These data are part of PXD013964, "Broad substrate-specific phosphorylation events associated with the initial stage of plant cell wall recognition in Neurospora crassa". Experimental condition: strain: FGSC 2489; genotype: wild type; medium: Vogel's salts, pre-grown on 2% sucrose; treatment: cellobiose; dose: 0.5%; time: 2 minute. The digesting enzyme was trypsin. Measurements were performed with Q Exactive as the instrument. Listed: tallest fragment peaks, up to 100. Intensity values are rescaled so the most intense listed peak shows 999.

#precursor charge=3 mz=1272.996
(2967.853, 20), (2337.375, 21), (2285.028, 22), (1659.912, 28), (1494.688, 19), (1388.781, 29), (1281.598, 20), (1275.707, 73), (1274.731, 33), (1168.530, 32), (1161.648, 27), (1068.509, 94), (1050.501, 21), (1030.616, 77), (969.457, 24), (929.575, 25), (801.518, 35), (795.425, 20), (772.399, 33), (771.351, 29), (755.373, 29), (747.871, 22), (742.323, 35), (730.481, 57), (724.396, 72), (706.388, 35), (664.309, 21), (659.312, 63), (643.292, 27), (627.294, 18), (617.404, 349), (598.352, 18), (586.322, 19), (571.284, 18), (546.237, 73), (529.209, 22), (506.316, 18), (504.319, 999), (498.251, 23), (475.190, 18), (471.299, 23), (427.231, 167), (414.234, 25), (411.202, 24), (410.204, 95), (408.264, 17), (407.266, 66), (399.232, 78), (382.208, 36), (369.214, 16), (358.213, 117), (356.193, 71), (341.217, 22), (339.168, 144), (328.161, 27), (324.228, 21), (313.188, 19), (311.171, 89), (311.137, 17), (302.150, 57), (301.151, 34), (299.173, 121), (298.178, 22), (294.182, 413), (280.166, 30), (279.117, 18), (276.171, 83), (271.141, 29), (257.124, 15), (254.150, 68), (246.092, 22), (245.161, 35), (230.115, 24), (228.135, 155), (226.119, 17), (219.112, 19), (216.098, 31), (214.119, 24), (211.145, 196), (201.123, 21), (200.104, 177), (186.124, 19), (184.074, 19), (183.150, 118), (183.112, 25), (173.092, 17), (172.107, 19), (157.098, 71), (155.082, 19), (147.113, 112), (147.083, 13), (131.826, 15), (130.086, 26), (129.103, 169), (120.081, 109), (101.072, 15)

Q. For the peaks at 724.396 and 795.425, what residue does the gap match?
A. The step is 71.029; alanine (A) has residue mass 71.037 and matches it.

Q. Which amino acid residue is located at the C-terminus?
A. Lysine (K).

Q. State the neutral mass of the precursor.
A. Subtract 1.00728 from the m/z and multiply the result by 3: 3815.966 Da.

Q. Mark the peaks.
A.
m/z 504.319: y4
m/z 294.182: y2
m/z 617.404: y5
m/z 211.145: int(LP)
m/z 200.104: int(AQ)
m/z 129.103: a2
m/z 427.231: b5
m/z 228.135: b3
m/z 339.168: b4-NH3
m/z 299.173: int(VAQ)
m/z 183.150: int(LP-CO)
m/z 358.213: int(PIF)
m/z 147.113: y1
m/z 120.081: F immonium
m/z 410.204: b5-NH3
m/z 276.171: y2-H2O
m/z 399.232: a5
m/z 1030.616: y9
m/z 1275.707: y11
m/z 724.396: b8
m/z 157.098: b2
m/z 356.193: b4
m/z 407.266: y3
m/z 730.481: y6
m/z 706.388: b8-H2O
m/z 801.518: y7
m/z 301.151: int(TQA)
m/z 1168.530: b12
m/z 216.098: int(TN)
m/z 1388.781: y12
m/z 271.141: int(AQA)
m/z 1161.648: y10
m/z 130.086: y1-NH3
m/z 929.575: y8
m/z 183.112: int(SI-H2O)
m/z 414.234: int(TQAI)
m/z 230.115: int(TQ)
m/z 214.119: int(NV)
m/z 498.251: int(PSIAE)
m/z 246.092: int(NM)
m/z 341.217: int(LIN)
m/z 201.123: int(SI)
m/z 324.228: int(ILP)
m/z 795.425: b9
m/z 219.112: int(FA)
m/z 313.188: int(QAI)
m/z 186.124: int(NV-CO)
m/z 155.082: int(AT-H2O)
m/z 172.107: int(AQ-CO)
m/z 627.294: int(PSIAEE)
m/z 279.117: int(MF)
m/z 173.092: int(AT)
m/z 369.214: int(APSI)
m/z 101.072: Q immonium

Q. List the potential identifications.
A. GVAQAPSIAEEDINVMFATNVTGLINMTQAILPIFK (99%)

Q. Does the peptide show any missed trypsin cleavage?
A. Missed sites: 0.